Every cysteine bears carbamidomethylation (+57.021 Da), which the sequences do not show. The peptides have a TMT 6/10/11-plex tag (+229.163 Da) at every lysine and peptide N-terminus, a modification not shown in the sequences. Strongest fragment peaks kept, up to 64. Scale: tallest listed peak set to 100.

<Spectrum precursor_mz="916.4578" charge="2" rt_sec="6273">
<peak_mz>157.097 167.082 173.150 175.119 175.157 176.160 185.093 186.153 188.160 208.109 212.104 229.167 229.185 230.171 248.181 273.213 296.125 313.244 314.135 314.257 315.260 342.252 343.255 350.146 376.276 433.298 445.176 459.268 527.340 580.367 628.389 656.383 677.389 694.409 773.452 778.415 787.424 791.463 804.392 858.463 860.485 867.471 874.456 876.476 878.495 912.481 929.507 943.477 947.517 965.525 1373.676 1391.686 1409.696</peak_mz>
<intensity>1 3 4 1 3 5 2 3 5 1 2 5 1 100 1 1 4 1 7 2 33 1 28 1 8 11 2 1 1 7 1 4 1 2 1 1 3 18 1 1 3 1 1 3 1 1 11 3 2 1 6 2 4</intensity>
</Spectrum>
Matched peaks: PS-CO internal = 157.097; PS-H2O internal = 167.082; PS internal = 185.093; PN internal = 212.104; whole tag = 230.171; PSE-H2O internal = 296.125; PSE internal = 314.135; a1 = 315.260; b1 = 343.255; y1 = 376.276; y2 = 433.298; PSEM internal = 445.176; b3 = 527.340; y3 = 580.367; a4 = 628.389; b4 = 656.383; y4-NH3 = 677.389; y4 = 694.409; b5 = 787.424; y5 = 791.463; y6-H3PO4 = 860.485; p-H3PO4++ = 867.471; b6 = 874.456; b7-H3PO4 = 943.477; y7-H3PO4 = 947.517; y11-H3PO4 = 1391.686
Peptide candidates:
1. IPSEMSS(+79.97)PNFGK	high
2. IPSEMS(+79.97)SPNFGK	very low
Positional isomers that this scan does not fully resolve.
Chemical formula: C72[13C]8H129N16[15N]2O26PS | Theoretical neutral mass: 1830.8993 Da | Protein: Sodium-dependent neutral amino acid transporter B(0)AT2 (Slc6a15, Q8BG16) | Protein positions: 681-692 | Precursor neutral mass: 1830.901 Da | Order not fixed by the main ion series: P2-S3

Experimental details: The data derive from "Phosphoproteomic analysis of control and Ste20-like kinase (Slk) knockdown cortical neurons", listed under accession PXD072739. Species sampled: Mus musculus. Conditions of this sample: material: cultured cortical neurons; time: 14-15 days in vitro; medium: Basal Medium Eagle with B-27, FBS, glucose, L-glutamine; extract: phosphopeptide enrichment; mixed conditions: control vector (channels 126-128C) and Slk knockdown shRNA (channels 129N-131). Enzyme used for proteolysis: trypsin. Acquisition details: instrument Q Exactive, fragmentation HCD.